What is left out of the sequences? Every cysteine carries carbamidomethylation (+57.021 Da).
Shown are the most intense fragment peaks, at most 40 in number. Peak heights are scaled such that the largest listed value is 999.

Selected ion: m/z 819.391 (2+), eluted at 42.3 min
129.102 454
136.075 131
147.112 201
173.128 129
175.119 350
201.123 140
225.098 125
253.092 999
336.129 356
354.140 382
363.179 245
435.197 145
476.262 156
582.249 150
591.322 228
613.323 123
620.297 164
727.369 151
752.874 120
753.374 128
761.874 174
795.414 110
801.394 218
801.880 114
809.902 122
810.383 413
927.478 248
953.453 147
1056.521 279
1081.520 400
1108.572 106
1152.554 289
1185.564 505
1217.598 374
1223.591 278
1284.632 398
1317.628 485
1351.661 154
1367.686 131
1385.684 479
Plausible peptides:
* DHTVEESLNHIGMR (firm)
Modifications: none
Formula: C67H108N22O24S
Theoretical neutral mass: 1636.7628 Da
Intensity explained: 60%
Cleavages seen: 11 of 13
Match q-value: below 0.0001
Order not shown by the fragments: S7-L8, G12-M13
Peak annotations:
173.128	int. TV-CO
175.119	y1
201.123	int. TV
225.098	a2
253.092	b2
336.129	b3-H2O
354.140	b3
363.179	y3
435.197	b4-H2O
476.262	y4
582.249	b5
613.323	y5
727.369	y6
752.874	y13-H2O^2
753.374	y13-H2O^2 isotope
761.874	y13^2
810.383	p-H2O^2
927.478	y8
1056.521	y9
1185.564	y10
1284.632	y11
1385.684	y12

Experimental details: This sample is of Nasonia vitripennis origin. Protein digestion was performed with trypsin. Source instrument: Q Exactive HF.